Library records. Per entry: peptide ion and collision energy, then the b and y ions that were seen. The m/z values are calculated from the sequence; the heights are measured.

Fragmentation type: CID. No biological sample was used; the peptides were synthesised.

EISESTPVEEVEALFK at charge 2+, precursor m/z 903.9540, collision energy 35
294.181 4 y2
407.265 2 y3
459.209 2 b4
478.302 3 y4
546.241 2 b5
580.814 3 y10^2
607.345 6 y5
631.337 2 y11^2
647.288 5 b6
706.413 4 y6
782.891 13 y14^2
835.456 6 y7
964.499 9 y8
1063.567 2 y9
1160.620 100 y10
1200.563 1 b11
1261.667 18 y11
1329.606 1 b12
1348.699 14 y12
1400.643 1 b13
1477.742 3 y13
1513.727 2 b14
1564.774 5 y14

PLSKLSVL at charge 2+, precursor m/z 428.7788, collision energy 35
132.102 6 y1
211.144 24 b2
231.170 3 y2
270.181 1 b5^2
280.194 1 y5^2
298.176 11 b3
313.697 2 b6^2
363.231 22 b7^2
380.252 1 y7^2
539.355 5 b5
559.381 5 y5
626.387 5 b6
646.413 100 y6
725.456 20 b7
759.497 18 y7

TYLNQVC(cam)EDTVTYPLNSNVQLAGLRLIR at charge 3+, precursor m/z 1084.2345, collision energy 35
364.250 1 y6^2
399.769 1 y7^2
456.311 1 y8^2
492.245 1 b4
520.340 2 y9^2
620.304 2 b5
626.896 2 y11^2
670.472 3 y5
719.372 4 b6
727.494 3 y6
832.502 69 y15^2
879.403 2 b7
914.034 27 y16^2
964.557 43 y17^2
1008.445 2 b8
1014.092 7 y18^2
1064.615 13 y19^2
1122.129 19 y20^2
1186.650 22 y21^2
1224.520 2 b10
1252.785 1 y11
1266.666 100 y22^2
1316.200 46 y23^2
1323.589 4 b11
1380.229 14 y24^2
1437.250 24 y25^2
1493.793 8 y26^2
1538.792 1 b27^2
1587.700 2 b13

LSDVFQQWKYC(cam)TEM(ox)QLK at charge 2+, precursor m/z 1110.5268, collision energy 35
388.255 3 y3
415.219 3 b4
535.291 16 y4
544.741 3 y8^2
562.287 8 b5
664.333 5 y5
690.346 8 b6
701.828 13 y10^2
765.381 15 y6
778.864 4 b12^2
818.404 23 b7
829.887 4 y12^2
843.385 4 b13^2
903.421 30 y13^2
916.903 5 b14^2
925.412 45 y7
952.955 90 y14^2
980.932 10 b15^2
1004.484 31 b8
1010.469 18 y15^2
1037.474 13 b16^2
1053.985 8 y16^2
1088.475 100 y8
1132.579 9 b9
1216.570 60 y9
1295.642 34 b10
1402.649 66 y10
1455.673 14 b11
1530.708 22 y11
1556.720 9 b12
1658.766 12 y12
1685.763 21 b13
1805.835 6 y13
1832.798 6 b14
1960.857 4 b15

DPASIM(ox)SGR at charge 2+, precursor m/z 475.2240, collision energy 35
175.119 7 y1
213.087 5 b2
232.140 2 y2
284.124 12 b3
290.150 2 y5^2
319.172 3 y3
333.666 3 y6^2
369.184 12 y7^2
371.156 13 b4
417.711 19 y8^2
466.208 100 y4
484.240 9 b5
579.292 24 y5
631.276 5 b6
666.324 22 y6
718.308 1 b7
737.361 7 y7
775.329 2 b8

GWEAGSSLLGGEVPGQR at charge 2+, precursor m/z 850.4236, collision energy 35
457.252 100 y4
556.320 19 y5
588.241 1 b6
664.352 3 y14^2
675.273 1 b7
685.363 4 y6
728.873 4 y15^2
742.384 14 y7
788.357 5 b8
799.406 39 y8
901.441 15 b9
912.490 18 y9
958.463 7 b10
1015.484 2 b11
1025.574 5 y10
1112.606 4 y11
1144.527 13 b12
1199.638 3 y12
1243.595 75 b13
1256.659 5 y13
1327.696 2 y14
1525.728 3 b16

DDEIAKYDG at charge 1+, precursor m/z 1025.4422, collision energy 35
360.104 11 b3
473.188 18 b4
482.225 20 y4
544.225 33 b5
553.262 18 y5
666.346 9 y6
672.320 11 b6
795.388 26 y7
835.383 100 b7
910.415 24 y8
950.410 86 b8

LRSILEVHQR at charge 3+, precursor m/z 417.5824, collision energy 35
175.119 21 y1
220.622 75 y3^2
235.658 7 b4^2
270.192 100 b2
292.200 4 b5^2
303.178 57 y2
334.677 7 y5^2
357.224 13 b3
391.219 14 y6^2
406.255 52 b7^2
440.236 92 y3
447.761 9 y7^2
470.309 29 b4
474.785 14 b8^2
491.277 8 y8^2
538.814 5 b9^2
539.305 41 y4
569.328 30 y9^2
583.393 27 b5
668.347 15 y5
712.435 82 b6
781.432 2 y6
811.504 24 b7

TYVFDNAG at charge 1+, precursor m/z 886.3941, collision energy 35
265.118 1 b2
364.187 7 b3
511.255 7 b4
523.215 21 y5
622.283 25 y6
626.282 18 b5
740.325 21 b6
811.362 100 b7

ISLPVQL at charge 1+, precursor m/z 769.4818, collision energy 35
260.160 7 y2
456.282 100 y4
510.329 6 b5
569.366 18 y5
638.387 15 b6
656.398 3 y6

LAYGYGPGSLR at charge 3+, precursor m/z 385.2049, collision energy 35
175.119 88 y1
185.128 17 b2
265.158 100 y5^2
288.203 8 y2
293.669 36 y6^2
348.192 6 b3
375.235 6 y3
403.711 5 y8^2
405.213 11 b4
432.257 19 y4
485.243 72 y9^2
520.762 16 y10^2
529.309 18 y5
568.277 31 b5
586.331 6 y6
625.298 50 b6

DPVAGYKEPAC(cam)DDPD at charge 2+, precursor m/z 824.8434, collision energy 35
231.098 6 y2
312.155 12 b3
346.124 14 y3
366.190 1 b7^2
383.193 20 b4
440.214 17 b5
461.151 6 y4
514.756 1 b10^2
594.771 4 b11^2
603.277 53 b6
605.240 12 y10^2
621.182 39 y5
633.751 2 y11^2
652.285 10 b12^2
669.269 8 y12^2
692.219 20 y6
709.798 51 b13^2
718.804 12 y13^2
731.372 26 b7
758.325 23 b14^2
767.330 16 y14^2
789.272 93 y7
860.415 78 b8
918.315 33 y8
957.468 4 b9
1028.505 30 b10
1046.410 42 y9
1188.535 21 b11
1209.473 20 y10
1266.494 52 y11
1303.562 28 b12
1337.531 31 y12
1418.589 100 b13
1436.600 2 y13

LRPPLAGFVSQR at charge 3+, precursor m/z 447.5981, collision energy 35
175.119 2 y1
232.653 8 b4^2
245.143 8 y4^2
270.192 3 b2
289.195 2 b5^2
303.178 6 y2
318.677 10 y5^2
324.713 15 b6^2
347.188 12 y6^2
353.224 15 b7^2
382.706 7 y7^2
390.210 57 y3
426.758 43 b8^2
476.292 100 b9^2
489.278 42 y4
519.808 7 b10^2
536.301 7 y10^2
577.382 9 b5
583.838 4 b11^2
636.346 7 y5
648.419 16 b6
693.368 8 y6
705.441 11 b7
764.405 2 y7
852.509 7 b8

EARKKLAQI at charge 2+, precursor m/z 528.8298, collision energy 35
201.087 1 b2
243.145 8 b4^2
260.160 4 y2
331.198 3 y3
357.188 4 b3
363.735 1 b6^2
399.253 8 b7^2
428.790 2 y7^2
444.282 2 y4
463.283 100 b8^2
464.309 74 y8^2
485.283 8 b4
572.377 5 y5
613.378 13 b5
700.472 4 y6
726.462 14 b6
797.499 22 b7